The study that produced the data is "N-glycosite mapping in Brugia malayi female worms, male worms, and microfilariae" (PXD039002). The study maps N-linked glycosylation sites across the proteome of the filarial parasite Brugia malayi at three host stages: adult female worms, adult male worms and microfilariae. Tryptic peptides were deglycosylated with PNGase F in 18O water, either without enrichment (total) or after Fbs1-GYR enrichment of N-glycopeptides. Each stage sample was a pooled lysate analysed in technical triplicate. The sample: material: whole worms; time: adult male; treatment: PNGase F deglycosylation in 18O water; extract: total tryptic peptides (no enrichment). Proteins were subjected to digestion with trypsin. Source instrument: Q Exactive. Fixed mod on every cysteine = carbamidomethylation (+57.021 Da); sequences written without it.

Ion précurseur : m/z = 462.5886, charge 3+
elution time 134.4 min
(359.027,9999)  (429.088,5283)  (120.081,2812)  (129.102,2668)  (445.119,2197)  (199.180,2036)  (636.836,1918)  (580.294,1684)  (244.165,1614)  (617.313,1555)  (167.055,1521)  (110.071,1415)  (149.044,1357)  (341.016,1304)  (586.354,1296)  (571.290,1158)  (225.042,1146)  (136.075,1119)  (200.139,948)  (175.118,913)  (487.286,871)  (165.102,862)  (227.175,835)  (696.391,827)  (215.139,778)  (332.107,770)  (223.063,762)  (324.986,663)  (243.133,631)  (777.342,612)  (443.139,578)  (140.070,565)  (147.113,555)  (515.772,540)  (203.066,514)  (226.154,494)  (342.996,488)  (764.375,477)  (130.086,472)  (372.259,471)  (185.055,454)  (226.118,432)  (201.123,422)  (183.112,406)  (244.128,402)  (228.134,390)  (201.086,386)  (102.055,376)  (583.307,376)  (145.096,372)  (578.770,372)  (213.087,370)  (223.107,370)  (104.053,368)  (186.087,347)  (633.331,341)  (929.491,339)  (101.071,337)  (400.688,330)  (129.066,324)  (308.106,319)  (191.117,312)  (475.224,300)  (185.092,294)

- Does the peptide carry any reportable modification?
  No, none to report.

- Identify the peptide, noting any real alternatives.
  ILETDDIVDKPK
Conf.: 99%
Lower-ranked matches: none in contention

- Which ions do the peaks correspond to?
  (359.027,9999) [unassigned]  (429.088,5283) [unassigned]  (120.081,2812) [unassigned]  (129.102,2668) [y1-H2O+]  (445.119,2197) [unassigned]  (199.180,2036) [a2+]  (636.836,1918) [y11++]  (580.294,1684) [y10++]  (244.165,1614) [y2+]  (617.313,1555) [unassigned]  (167.055,1521) [unassigned]  (110.071,1415) [unassigned]  (149.044,1357) [unassigned]  (341.016,1304) [unassigned]  (586.354,1296) [y5+]  (571.290,1158) [y10-H2O++]  (225.042,1146) [unassigned]  (136.075,1119) [unassigned]  (200.139,948) [unassigned]  (175.118,913) [unassigned]  (487.286,871) [y4+]  (165.102,862) [unassigned]  (227.175,835) [b2+]  (696.391,827) [unassigned]  (215.139,778) [unassigned]  (332.107,770) [int(TDD)]  (223.063,762) [unassigned]  (324.986,663) [unassigned]  (243.133,631) [unassigned]  (777.342,612) [unassigned]  (443.139,578) [unassigned]  (140.070,565) [unassigned]  (147.113,555) [y1+]  (515.772,540) [y9++]  (203.066,514) [unassigned]  (226.154,494) [y2-H2O+]  (342.996,488) [unassigned]  (764.375,477) [unassigned]  (130.086,472) [y1-NH3+]  (372.259,471) [y3+]  (185.055,454) [unassigned]  (226.118,432) [unassigned]  (201.123,422) [unassigned]  (183.112,406) [unassigned]  (244.128,402) [unassigned]  (228.134,390) [unassigned]  (201.086,386) [unassigned]  (102.055,376) [imm. E]  (583.307,376) [unassigned]  (145.096,372) [unassigned]  (578.770,372) [unassigned]  (213.087,370) [unassigned]  (223.107,370) [unassigned]  (104.053,368) [unassigned]  (186.087,347) [unassigned]  (633.331,341) [unassigned]  (929.491,339) [y8+]  (101.071,337) [unassigned]  (400.688,330) [unassigned]  (129.066,324) [unassigned]  (308.106,319) [unassigned]  (191.117,312) [unassigned]  (475.224,300) [unassigned]  (185.092,294) [unassigned]